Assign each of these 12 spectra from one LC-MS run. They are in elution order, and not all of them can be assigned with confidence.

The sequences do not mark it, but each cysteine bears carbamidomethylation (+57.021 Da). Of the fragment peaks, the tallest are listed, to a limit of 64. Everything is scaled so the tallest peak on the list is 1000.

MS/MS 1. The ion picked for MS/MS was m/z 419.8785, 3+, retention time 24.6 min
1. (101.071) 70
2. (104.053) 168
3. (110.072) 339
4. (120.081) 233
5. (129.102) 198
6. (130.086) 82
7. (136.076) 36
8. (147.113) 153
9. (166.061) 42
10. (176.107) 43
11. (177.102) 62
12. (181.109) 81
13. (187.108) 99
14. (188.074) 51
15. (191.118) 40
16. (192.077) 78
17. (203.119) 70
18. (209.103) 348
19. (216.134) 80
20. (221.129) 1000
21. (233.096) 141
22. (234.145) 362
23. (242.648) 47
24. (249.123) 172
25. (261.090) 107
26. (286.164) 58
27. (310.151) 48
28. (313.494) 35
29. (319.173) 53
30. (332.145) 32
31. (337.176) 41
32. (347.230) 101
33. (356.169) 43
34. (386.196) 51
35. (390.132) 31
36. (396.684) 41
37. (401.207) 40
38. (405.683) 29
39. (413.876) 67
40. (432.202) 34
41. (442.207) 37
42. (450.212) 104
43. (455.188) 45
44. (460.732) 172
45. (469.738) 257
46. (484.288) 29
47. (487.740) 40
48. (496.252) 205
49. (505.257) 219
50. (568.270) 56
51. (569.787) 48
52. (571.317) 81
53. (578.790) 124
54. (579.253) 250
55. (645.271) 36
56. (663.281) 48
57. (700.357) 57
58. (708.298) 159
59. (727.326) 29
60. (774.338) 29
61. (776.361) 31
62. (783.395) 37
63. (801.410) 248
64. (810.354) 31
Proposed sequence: KPSQADM(+15.99)LHSK 0.30
Fragment annotation: b_4++ at 221.129 | y_2+ at 234.145 | imm(H) at 110.072 | y_1-H2O+ at 129.102 | imm(M) at 104.053 | y_1+ at 147.113 | y_1-NH3+ at 130.086 | y_2-H2O+ at 216.134 | imm(Q) at 101.071 | precursor-H2O+++ at 413.876 | y_3-H2O++ at 177.102 | y_4++ at 242.648 | b_7+ at 774.338 | y_4+ at 484.288

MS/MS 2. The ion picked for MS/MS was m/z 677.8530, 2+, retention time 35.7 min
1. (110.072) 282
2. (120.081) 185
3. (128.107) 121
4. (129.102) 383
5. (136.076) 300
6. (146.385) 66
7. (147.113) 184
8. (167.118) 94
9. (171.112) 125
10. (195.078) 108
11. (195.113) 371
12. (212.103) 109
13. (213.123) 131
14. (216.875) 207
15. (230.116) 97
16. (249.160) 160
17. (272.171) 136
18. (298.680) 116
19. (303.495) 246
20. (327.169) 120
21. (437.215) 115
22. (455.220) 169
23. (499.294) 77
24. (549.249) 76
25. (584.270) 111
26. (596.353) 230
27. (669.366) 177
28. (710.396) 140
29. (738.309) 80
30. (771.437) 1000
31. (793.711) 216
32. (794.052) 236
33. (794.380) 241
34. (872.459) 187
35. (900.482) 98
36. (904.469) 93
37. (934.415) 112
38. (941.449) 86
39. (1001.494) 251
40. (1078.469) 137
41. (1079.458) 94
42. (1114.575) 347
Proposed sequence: (+42.01)-LGNQEPGGQTALK 0.35
Fragment annotation: y_8+ at 771.437 | y_1-H2O+ at 129.102 | b_2-H2O+ at 195.113 | y_1+ at 147.113 | b_4+ at 455.220 | b_11-NH3+ at 1078.469 | b_2+ at 213.123 | a_1+ at 128.107 | b_3+ at 327.169 | b_4-H2O+ at 437.215 | b_5+ at 584.270 | internal-PGG at 212.103 | y_9+ at 900.482

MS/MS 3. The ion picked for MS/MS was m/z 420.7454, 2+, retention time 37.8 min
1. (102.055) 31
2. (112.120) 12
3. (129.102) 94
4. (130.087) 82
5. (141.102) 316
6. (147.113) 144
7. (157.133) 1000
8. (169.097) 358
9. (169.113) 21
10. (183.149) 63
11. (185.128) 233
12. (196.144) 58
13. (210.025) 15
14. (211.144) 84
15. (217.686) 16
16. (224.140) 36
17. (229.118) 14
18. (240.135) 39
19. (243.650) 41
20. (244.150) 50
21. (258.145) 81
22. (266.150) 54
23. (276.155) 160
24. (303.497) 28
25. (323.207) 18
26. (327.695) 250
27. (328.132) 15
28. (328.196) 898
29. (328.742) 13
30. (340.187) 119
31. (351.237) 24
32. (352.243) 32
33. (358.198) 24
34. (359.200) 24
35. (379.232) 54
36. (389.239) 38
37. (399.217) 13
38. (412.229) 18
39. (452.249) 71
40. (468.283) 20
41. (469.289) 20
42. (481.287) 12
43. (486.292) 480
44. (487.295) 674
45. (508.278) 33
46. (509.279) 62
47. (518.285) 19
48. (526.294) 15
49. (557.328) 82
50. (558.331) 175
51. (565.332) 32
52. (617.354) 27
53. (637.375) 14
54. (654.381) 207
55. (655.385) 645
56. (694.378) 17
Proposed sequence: unknown

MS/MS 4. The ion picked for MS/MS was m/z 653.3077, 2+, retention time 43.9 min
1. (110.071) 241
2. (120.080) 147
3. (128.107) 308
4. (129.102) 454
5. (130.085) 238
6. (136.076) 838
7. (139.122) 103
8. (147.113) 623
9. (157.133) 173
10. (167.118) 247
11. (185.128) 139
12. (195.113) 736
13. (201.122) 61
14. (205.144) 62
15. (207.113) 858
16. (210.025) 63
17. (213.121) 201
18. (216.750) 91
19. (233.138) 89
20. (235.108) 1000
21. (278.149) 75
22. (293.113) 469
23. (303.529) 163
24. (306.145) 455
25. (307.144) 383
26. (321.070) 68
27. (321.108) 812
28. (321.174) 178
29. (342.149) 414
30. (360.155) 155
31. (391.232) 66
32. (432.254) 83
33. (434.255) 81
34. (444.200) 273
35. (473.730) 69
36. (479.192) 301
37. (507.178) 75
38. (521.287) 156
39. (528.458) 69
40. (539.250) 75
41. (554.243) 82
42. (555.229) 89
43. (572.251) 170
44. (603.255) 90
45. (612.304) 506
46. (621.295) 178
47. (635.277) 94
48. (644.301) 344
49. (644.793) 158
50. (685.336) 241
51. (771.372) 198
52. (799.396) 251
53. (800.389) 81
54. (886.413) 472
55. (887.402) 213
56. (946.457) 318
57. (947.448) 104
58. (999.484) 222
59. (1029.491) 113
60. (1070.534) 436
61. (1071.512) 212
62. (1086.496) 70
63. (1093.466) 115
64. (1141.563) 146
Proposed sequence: (+42.01)-LGM(+15.99)FNIQHCK 0.85
PTMs: acetylation on the N-terminus and oxidation on M3; Precursor error: +0.2 ppm; Source protein: Alpha-1-antitrypsin (SERPINA1, P01009)
Fragment annotation: b_2-H2O+ at 195.113 | y_1+ at 147.113 | y_1-H2O+ at 129.102 | b_3-H2O+ at 342.149 | y_2+ at 307.144 | precursor-H2O++ at 644.301 | y_7+ at 946.457 | a_1+ at 128.107 | y_3+ at 444.200 | y_6+ at 799.396 | imm(H) at 110.071 | y_5+ at 685.336 | y_1-NH3+ at 130.085 | b_8+ at 999.484 | b_2+ at 213.121 | y_4+ at 572.251 | precursor-NH3++ at 644.793 | b_3+ at 360.155 | imm(F) at 120.080 | a_2+ at 185.128 | y_8-CH4SO+ at 1029.491 | b_5-H2O+ at 603.255 | y_4-NH3+ at 555.229 | y_7++ at 473.730

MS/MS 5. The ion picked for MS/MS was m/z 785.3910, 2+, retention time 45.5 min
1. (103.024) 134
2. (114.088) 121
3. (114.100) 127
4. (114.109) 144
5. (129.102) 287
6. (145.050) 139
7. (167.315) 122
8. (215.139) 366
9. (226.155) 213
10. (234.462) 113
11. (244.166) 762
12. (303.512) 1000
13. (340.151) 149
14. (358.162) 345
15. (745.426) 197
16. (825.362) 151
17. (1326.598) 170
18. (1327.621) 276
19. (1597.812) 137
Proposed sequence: (+42.01)-SIDVACHPGYALPK 0.30
Fragment annotation: y_2+ at 244.166 | a_2+ at 215.139 | b_3+ at 358.162 | y_1-H2O+ at 129.102 | y_12+ at 1327.621 | y_2-H2O+ at 226.155 | y_7+ at 745.426 | b_12+ at 1326.598 | b_7+ at 825.362 | b_3-H2O+ at 340.151

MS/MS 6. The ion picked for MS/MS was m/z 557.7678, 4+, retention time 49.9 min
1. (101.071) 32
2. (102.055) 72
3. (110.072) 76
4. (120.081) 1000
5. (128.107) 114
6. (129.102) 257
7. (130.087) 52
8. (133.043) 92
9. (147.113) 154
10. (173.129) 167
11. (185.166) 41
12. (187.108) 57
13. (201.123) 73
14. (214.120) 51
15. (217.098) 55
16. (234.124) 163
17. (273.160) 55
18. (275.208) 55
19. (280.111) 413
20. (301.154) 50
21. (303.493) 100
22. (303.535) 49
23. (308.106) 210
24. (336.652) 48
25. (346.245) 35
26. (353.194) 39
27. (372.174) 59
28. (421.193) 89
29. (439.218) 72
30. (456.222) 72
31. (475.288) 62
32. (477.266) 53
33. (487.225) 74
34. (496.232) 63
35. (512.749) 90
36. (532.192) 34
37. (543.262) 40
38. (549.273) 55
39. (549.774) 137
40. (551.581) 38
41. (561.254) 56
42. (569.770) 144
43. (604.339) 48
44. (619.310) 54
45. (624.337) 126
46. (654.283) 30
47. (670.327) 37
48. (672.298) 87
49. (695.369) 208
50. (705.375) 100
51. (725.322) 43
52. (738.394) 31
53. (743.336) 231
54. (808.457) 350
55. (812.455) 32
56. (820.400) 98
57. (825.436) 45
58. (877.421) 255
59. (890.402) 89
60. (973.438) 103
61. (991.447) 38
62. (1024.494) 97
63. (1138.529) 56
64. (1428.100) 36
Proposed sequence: (+42.01)-LYHSEAFTVNFGDTEEAKK 0.80
Fragment annotation: imm(F) at 120.081 | y_1-H2O+ at 129.102 | y_8+ at 877.421 | b_6+ at 743.336 | internal-TV-CO at 173.129 | y_1+ at 147.113 | y_10++ at 569.770 | a_1+ at 128.107 | b_8-H2O+ at 973.438 | y_6+ at 705.375 | y_7+ at 820.400 | y_9+ at 1024.494 | y_9++ at 512.749 | b_7+ at 890.402 | b_5+ at 672.298 | imm(H) at 110.072 | b_8-H2O++ at 487.225 | internal-TV at 201.123 | imm(E) at 102.055 | b_3+ at 456.222 | y_8++ at 439.218 | b_8++ at 496.232 | y_4+ at 475.288 | b_6++ at 372.174 | y_10+ at 1138.529 | y_10-NH3++ at 561.254 | y_2+ at 275.208 | y_11++ at 619.310 | y_1-NH3+ at 130.087 | internal-VN at 214.120 | b_2-H2O+ at 301.154 | b_5++ at 336.652 | y_5+ at 604.339 | b_6-H2O+ at 725.322 | b_4+ at 543.262 | y_6++ at 353.194 | b_8+ at 991.447 | y_3+ at 346.245 | b_5-H2O+ at 654.283

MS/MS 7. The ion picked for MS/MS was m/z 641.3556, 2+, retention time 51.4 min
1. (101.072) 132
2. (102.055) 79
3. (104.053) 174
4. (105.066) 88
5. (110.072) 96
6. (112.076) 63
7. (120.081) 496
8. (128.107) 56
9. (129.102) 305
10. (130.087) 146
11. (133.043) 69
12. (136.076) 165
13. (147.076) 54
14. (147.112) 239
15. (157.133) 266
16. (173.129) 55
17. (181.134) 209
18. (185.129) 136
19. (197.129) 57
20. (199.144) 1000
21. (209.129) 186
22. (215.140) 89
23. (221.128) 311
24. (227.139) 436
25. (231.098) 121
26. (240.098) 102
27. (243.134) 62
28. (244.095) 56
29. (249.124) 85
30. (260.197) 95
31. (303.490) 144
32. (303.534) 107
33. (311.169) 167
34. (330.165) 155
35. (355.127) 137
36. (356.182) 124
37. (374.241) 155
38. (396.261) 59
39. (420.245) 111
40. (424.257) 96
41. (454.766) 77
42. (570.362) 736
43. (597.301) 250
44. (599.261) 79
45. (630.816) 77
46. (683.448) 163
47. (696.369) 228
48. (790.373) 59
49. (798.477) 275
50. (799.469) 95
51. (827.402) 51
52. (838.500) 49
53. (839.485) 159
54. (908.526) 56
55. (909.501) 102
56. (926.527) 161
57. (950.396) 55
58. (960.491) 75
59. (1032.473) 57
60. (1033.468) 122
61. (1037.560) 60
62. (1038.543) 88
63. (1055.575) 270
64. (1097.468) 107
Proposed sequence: (+42.01)-ALEQDLPVNIK 0.75
Fragment annotation: a_2+ at 199.144 | y_5+ at 570.362 | b_2+ at 227.139 | y_1-H2O+ at 129.102 | y_7+ at 798.477 | y_9+ at 1055.575 | y_1+ at 147.112 | b_2-H2O+ at 209.129 | internal-PVN at 311.169 | y_6+ at 683.448 | y_8+ at 926.527 | y_3+ at 374.241 | y_1-NH3+ at 130.087 | imm(Q) at 101.072 | b_3+ at 356.182 | y_8-NH3+ at 909.501 | internal-LPVN at 424.257 | y_2+ at 260.197 | internal-LE-CO at 215.140 | y_9-NH3+ at 1038.543 | imm(E) at 102.055 | y_8-H2O++ at 454.766 | internal-LE at 243.134 | y_9-H2O+ at 1037.560 | internal-PV at 197.129 | internal-QD at 244.095 | y_8-H2O+ at 908.526

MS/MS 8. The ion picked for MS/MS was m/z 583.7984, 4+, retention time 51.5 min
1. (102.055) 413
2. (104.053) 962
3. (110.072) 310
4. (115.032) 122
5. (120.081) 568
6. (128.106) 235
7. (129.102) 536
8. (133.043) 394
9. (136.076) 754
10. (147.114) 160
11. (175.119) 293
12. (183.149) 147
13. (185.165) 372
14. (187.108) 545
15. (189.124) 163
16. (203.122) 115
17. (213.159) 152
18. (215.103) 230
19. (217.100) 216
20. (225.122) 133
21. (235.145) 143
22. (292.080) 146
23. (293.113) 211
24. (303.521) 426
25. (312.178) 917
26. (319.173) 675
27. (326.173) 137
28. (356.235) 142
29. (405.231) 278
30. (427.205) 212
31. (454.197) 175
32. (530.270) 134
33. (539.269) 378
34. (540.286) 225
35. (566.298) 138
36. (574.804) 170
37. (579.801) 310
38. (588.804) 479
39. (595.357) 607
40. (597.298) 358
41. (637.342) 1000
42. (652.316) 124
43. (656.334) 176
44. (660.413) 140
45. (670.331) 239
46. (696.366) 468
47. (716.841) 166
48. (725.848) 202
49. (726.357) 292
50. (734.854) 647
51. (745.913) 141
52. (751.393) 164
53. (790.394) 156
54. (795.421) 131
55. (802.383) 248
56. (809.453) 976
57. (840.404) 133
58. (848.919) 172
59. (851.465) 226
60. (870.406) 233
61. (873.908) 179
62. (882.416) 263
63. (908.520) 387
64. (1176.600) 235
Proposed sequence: (+42.01)-EGAIHREELVYELNPLDHR 0.70
Fragment annotation: y_5+ at 637.342 | y_2+ at 312.178 | imm(Y) at 136.076 | y_5++ at 319.173 | b_12++ at 734.854 | b_10++ at 588.804 | imm(E) at 102.055 | b_9++ at 539.269 | b_10-H2O++ at 579.801 | imm(H) at 110.072 | y_1+ at 175.119 | b_11++ at 670.331 | b_10+ at 1176.600 | y_4+ at 540.286 | y_3+ at 427.205 | b_12-H2O++ at 725.848 | internal-PLD at 326.173 | b_9-H2O++ at 530.270

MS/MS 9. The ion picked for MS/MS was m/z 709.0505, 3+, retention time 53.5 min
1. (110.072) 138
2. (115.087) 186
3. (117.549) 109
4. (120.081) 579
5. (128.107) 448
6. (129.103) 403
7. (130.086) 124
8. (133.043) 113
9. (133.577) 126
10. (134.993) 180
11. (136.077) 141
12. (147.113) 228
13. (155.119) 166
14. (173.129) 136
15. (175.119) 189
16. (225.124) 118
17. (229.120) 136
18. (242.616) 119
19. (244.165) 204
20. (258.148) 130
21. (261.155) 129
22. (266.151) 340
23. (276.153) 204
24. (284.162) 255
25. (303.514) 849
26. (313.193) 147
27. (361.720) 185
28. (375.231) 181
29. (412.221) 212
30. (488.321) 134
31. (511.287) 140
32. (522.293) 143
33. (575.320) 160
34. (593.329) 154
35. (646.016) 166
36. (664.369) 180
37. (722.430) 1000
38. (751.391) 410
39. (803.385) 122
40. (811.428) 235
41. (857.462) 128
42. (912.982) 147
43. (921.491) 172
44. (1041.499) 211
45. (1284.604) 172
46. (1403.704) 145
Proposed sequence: (+42.01)-LQQVLHAGSGPCLPHLLSR 0.80
Fragment annotation: y_6+ at 722.430 | a_1+ at 128.107 | y_14++ at 751.391 | b_2-H2O+ at 266.151 | b_2+ at 284.162 | b_3+ at 412.221 | y_1+ at 175.119 | y_6++ at 361.720 | y_3+ at 375.231 | y_17++ at 921.491 | y_10++ at 575.320 | y_5++ at 313.193 | y_17-NH3++ at 912.982 | b_13+ at 1403.704 | b_4+ at 511.287 | imm(H) at 110.072 | y_4+ at 488.321 | y_16++ at 857.462 | imm(C(cam)) at 133.043

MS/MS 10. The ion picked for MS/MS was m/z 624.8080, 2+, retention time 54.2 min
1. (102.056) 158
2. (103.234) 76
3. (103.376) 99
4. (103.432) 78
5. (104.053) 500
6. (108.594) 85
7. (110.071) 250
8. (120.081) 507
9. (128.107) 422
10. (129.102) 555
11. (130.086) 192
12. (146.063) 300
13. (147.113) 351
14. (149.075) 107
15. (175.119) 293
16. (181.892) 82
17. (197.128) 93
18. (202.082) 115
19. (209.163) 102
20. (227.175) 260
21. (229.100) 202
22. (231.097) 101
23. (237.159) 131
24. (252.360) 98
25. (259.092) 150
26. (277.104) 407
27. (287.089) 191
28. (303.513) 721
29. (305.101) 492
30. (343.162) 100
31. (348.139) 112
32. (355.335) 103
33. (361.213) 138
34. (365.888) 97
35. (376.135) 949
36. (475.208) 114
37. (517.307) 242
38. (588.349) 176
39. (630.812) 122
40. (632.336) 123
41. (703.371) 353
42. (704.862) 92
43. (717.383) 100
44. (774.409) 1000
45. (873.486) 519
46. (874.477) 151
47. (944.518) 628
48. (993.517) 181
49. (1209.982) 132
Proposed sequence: (+26.02)-MM(+15.99)AVAADTLQR 0.70; else (+26.02)-M(+15.99)MAVAADTLQR 0.15
These differ only in where the modification sits.
Source protein: Beta-Ala-His dipeptidase (CNDP1, Q96KN2)
Fragment annotation (best match): y_7+ at 774.409 | b_3+ at 376.135 | y_9+ at 944.518 | y_8+ at 873.486 | imm(M) at 104.053 | b_2+ at 305.101 | a_2+ at 277.104 | y_6+ at 703.371 | y_1+ at 175.119 | y_4+ at 517.307 | b_2-H2O+ at 287.089 | y_5+ at 632.336 | b_4+ at 475.208 | a_3+ at 348.139

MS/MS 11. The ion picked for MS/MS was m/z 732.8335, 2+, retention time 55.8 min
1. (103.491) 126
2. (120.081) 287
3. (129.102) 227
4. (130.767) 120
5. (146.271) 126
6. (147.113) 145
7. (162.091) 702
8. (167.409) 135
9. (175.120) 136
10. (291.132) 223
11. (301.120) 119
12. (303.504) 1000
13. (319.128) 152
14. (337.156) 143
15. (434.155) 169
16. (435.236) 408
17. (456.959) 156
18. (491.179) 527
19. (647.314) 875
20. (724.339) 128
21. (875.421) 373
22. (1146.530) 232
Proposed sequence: (+42.01)-FEDGVLDPDYPR 0.90
PTMs: acetylation on the N-terminus; Precursor error: -3.0 ppm; Source protein: Vitronectin (VTN, P04004)
Fragment annotation: y_5+ at 647.314 | a_1+ at 162.091 | b_4+ at 491.179 | y_3+ at 435.236 | y_7+ at 875.421 | imm(F) at 120.081 | y_10+ at 1146.530 | a_2+ at 291.132 | b_3+ at 434.155 | b_2+ at 319.128 | y_1+ at 175.120 | b_2-H2O+ at 301.120

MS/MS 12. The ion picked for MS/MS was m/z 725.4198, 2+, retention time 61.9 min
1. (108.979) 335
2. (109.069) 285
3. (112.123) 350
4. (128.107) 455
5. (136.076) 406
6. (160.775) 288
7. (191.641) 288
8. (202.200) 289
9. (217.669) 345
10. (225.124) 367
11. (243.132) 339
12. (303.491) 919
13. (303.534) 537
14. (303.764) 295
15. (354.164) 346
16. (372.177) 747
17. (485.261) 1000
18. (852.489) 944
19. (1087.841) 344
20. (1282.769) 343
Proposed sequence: (+42.01)-LSELIQPLPLER 0.40
Fragment annotation: b_4+ at 485.261 | y_7+ at 852.489 | b_3+ at 372.177 | a_1+ at 128.107 | b_2-H2O+ at 225.124 | b_3-H2O+ at 354.164 | b_2+ at 243.132

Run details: The sample comes from Homo sapiens. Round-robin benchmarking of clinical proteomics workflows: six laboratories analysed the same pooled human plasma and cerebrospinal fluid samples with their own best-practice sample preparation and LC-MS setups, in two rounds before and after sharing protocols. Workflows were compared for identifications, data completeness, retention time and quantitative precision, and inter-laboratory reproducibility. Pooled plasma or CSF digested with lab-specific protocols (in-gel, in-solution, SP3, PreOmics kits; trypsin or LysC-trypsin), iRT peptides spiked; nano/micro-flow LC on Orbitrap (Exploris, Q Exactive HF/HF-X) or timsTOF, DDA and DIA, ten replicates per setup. Enzyme: trypsin. Fragmented using HCD.